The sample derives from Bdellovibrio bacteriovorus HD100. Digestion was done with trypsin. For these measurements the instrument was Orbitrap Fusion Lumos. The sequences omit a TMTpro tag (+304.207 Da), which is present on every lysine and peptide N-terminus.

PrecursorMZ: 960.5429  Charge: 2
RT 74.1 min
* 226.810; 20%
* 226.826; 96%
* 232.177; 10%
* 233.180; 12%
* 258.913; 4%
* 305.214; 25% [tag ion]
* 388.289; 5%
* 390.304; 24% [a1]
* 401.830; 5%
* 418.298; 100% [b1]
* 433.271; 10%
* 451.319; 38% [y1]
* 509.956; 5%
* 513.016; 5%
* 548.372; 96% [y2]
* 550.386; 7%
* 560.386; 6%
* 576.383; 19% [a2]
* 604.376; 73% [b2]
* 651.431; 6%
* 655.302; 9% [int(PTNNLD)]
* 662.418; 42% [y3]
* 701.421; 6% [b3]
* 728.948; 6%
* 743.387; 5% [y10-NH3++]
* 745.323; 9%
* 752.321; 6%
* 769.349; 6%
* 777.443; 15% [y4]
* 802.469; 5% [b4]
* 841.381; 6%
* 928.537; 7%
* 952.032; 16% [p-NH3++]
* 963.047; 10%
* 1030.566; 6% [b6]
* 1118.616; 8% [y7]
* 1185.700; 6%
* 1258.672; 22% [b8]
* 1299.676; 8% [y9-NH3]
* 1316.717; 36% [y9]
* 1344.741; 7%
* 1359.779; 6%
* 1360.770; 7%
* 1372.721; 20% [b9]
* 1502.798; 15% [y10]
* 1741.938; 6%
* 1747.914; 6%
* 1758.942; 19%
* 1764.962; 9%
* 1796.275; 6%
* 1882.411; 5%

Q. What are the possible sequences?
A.
1) LWPTNNLDNPK [near certain]

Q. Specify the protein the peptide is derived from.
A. Metallopeptidase (Bd3547, Q6MHJ4), residues 157 to 167.

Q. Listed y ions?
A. y1, y2, y3, y4, y7, y9 and y10.

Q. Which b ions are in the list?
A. b1, b2, b3, b4, b6, b8 and b9.